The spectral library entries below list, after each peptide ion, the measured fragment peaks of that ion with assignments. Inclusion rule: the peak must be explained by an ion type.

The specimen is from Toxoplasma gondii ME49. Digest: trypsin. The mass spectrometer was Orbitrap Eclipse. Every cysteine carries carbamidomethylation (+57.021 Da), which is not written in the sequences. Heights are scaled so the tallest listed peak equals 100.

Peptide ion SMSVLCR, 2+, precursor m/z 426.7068
m_z: 86.096; I: 22; id: immonium L/I / m_z: 159.111; I: 7; id: int SV-CO / m_z: 175.118; I: 26; id: y1 / m_z: 187.107; I: 5; id: int SV / m_z: 191.085; I: 44; id: a2 / m_z: 219.078; I: 7; id: b2
m_z: 288.100; I: 9; id: b3-H2O / m_z: 318.123; I: 15; id: y2-NH3 / m_z: 335.149; I: 7; id: y2 / m_z: 431.210; I: 9; id: y3-NH3 / m_z: 448.232; I: 29; id: y3 / m_z: 547.302; I: 13; id: y4
m_z: 634.334; I: 100; id: y5
Confidence in the match: secure, 99%